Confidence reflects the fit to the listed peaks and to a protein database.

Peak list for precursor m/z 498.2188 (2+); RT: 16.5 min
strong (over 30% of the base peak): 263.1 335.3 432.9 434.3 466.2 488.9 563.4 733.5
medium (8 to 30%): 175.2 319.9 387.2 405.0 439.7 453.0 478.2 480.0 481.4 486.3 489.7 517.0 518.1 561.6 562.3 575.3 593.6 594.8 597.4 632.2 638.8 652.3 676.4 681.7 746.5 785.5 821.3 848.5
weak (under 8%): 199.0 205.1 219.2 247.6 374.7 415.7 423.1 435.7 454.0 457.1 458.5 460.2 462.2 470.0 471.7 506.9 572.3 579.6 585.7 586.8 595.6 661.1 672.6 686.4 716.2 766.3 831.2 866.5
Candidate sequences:
* M[+15.9949]DGLEVC[+57.0215]R	very high
Modifications: oxidation on M1 and carbamidomethylation on C7 | Calculated monoisotopic mass: 994.4212 Da | Mass error: +1.9 ppm | Intensity explained: 43% | Cleavages seen: 7 of 7 | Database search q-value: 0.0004 | Protein match: Transcriptional regulatory protein WalR (C8U37_11756, A0A2T5IF72) | Residues: 58-65 | Observed mass: 994.423 Da | Order not fixed by the main ion series: none
Explained peaks: {"parent-H2O++": 488.9, "y4": 563.4, "y3": 434.3, "y6": 733.5, "b2": 263.1, "y2": 335.3, "b3": 319.9, "y7": 848.5, "b5": 562.3, "y1": 175.2, "y5": 676.4, "b7": 821.3}

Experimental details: The biological source of the sample is Trichococcus patagoniensis. Conditions of this sample: strain: DSM 18806T; material: cells; treatment: growth at 30 °C; extract: French press lysate, in-gel tryptic digest; fraction: gel slice c. The protease used was trypsin. Data were collected with CID fragmentation on LTQ Orbitrap. Fragments were measured at unit resolution, so match them within 0.5 m/z.